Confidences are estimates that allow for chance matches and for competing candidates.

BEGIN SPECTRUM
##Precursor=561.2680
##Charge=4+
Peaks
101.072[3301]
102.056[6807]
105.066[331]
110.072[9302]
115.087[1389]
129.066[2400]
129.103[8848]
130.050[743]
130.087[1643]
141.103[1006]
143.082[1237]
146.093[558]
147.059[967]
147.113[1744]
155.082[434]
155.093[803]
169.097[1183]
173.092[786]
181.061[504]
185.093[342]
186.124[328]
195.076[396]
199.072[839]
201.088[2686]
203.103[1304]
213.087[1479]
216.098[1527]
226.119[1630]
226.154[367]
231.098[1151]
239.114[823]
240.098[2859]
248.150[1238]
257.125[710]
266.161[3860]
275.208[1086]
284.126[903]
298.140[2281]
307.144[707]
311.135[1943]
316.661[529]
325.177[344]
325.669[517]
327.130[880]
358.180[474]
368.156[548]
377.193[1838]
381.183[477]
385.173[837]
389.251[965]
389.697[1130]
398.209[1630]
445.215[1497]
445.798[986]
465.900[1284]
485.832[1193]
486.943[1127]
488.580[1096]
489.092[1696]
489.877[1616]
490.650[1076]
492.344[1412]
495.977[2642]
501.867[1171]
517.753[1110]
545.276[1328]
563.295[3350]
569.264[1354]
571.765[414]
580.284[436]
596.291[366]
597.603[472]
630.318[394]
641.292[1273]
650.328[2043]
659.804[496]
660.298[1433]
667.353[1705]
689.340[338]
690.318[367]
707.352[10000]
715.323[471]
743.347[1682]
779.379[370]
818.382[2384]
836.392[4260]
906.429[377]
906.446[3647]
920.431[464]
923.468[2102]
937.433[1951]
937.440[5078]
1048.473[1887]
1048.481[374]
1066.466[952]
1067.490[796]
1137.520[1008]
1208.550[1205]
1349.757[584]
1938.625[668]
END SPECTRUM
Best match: HKPAESQQQAAETEGSC(pam)NKK [70%]
Explained peaks:
101.07  imm(Q)
102.06  imm(E)
110.07  imm(H)
115.09  int. AA-CO
129.10  y1-H2O
130.09  y1-NH3
141.10  int. PA-CO
143.08  int. AA
147.11  y1
169.10  int. PA
173.09  int. AE-CO
201.09  int. AE
203.10  int. ET-CO
213.09  int. ET-H2O
216.10  int. SQ
226.15  int. KP
231.10  int. ET
248.15  b2-H2O
257.13  int. QQ
266.16  b2
275.21  y2
298.14  int. PAE
316.66  b6-H2O^2
325.67  b6^2
381.18  b7-NH3^2
385.17  int. PAES
389.25  y3
389.70  b7^2
445.22  b8-NH3^2
517.75  b9^2
545.28  b5-H2O
563.30  b5
569.26  y10^2
580.28  b11-NH3^2
641.29  int. PAESQQ
650.33  b6
659.80  y12-H2O^2
660.30  y12-NH3^2
689.34  y6-H2O
690.32  y6-NH3
707.35  y6
818.38  y7-H2O
836.39  y7
906.45  b8
937.44  y8
1048.47  b19^2
1137.52  y10
1208.55  y11

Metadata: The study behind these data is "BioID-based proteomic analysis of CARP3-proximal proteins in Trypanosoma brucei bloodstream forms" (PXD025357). The sample was taken from Trypanosoma brucei. Experimental condition: material: cells; time: bloodstream form. Proteins were subjected to digestion with trypsin. Which instrument? Q Exactive. Note that fragments of known charge are reported as if singly charged.